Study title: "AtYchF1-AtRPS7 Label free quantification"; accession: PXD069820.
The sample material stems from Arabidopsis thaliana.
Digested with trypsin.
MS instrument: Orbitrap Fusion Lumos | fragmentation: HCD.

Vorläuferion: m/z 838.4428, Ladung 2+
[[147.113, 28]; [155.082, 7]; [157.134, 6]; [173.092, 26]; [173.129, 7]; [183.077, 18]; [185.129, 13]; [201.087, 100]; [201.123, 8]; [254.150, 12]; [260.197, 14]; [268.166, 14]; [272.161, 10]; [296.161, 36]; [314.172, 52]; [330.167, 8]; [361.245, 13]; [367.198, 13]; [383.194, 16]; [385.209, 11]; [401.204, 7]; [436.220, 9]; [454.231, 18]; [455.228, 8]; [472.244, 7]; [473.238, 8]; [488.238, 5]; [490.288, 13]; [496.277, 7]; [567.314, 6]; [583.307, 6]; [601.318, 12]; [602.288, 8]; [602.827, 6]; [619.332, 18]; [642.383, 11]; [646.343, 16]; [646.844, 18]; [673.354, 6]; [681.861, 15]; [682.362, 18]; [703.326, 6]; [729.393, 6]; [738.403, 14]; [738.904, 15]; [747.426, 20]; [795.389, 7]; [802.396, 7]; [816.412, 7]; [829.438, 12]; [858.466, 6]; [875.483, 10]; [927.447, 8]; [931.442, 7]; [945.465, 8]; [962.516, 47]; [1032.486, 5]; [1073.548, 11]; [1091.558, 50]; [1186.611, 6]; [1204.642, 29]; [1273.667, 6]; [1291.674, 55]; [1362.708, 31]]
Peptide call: EALASLESQKEETIK
Probability: 99%
Runners-up: none
Modified residues: none; Molecular formula: C71H122N18O28; Theoretical neutral mass: 1674.8676 Da; Mass error: +2.1 ppm; Intensity explained: 85%; Order not fixed by the main ion series: E1-A2
Fragment assignments: y(1) at 147.11; int AL-CO at 157.13; a(2) at 173.09; int SL-CO at 173.13; b(2)-H2O at 183.08; int AL at 185.13; b(2) at 201.09; int SL at 201.12; int LAS-H2O at 254.15; y(2) at 260.20; int LAS at 272.16; b(3)-H2O at 296.16; b(3) at 314.17; int SLE at 330.17; y(3) at 361.25; b(4)-H2O at 367.20; b(4) at 385.21; int ASLE at 401.20; b(5)-H2O at 454.23; b(5) at 472.24; int ESQK at 473.24; int KEET at 488.24; y(4) at 490.29; b(6)-H2O at 567.31; y(5)-H2O at 601.32; y(10)²⁺ at 602.83; y(5) at 619.33; y(11)²⁺ at 646.34; y(11)²⁺ isotope at 646.84; y(12)²⁺ at 681.86; y(12)²⁺ isotope at 682.36; y(13)-H2O²⁺ at 729.39; y(13)²⁺ at 738.40; y(13)²⁺ isotope at 738.90; y(6) at 747.43; precursor-H2O²⁺ at 829.44; y(7)-NH3 at 858.47; y(7) at 875.48; y(8) at 962.52; y(9)-H2O at 1073.55; y(9) at 1091.56; y(10) at 1204.64; y(11)-H2O at 1273.67; y(11) at 1291.67; y(12) at 1362.71